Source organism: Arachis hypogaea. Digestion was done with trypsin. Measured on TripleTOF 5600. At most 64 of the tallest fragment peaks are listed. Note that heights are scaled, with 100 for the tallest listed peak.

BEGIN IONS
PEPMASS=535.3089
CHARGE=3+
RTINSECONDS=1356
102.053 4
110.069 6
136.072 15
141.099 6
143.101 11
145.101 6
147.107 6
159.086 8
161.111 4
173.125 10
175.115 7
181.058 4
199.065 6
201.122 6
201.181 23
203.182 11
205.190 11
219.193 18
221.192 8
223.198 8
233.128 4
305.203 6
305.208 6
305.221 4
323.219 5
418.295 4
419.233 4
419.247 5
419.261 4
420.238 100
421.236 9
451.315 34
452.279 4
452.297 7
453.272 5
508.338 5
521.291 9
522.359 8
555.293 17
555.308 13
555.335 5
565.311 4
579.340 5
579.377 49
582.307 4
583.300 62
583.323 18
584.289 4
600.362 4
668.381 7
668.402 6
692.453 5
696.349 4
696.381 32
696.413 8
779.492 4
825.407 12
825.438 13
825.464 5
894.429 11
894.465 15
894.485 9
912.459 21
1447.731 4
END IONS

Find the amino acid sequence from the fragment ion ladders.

In neutral form, the 3+ precursor at m/z 535.3089 has a mass of 1602.905 Da.

The y ladder begins at 19.018 (water plus a proton) and is read from the C-terminus:
y1 451.315: +432.297 = K(+304.21)
y2 522.359: +71.044 = A
y3 579.377: +57.018 = G
y4 692.453: +113.076 = L/I
y5 779.492: +87.039 = S
The last y ion falls 824.42 short of MH+, which corresponds to unidentified residues

For the b series, read from the N-terminus and start from a proton (1.007):
b1 420.238: +419.231 = D with the terminal +304.21
b2 583.300: +163.062 = Y
b3 696.381: +113.081 = L/I
b4 825.438: +129.057 = E
b5 912.459: +87.021 = S

With a calculated mass of 1602.908 Da, (itraq8)-DYLESLGAK(itraq8) is the matched peptide. The masses do not tell L from I, so that choice is not read from the ladders.

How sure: near certain, 99%
Annotation: 420.238 b1, 583.300 b2, 579.377 y3, 451.315 y1, 696.381 b3, 912.459 b5, 894.465 b5-H2O, 825.438 b4, 555.308 a2, 522.359 y2, 201.122 int SL, 668.402 a3, 692.453 y4, 779.492 y5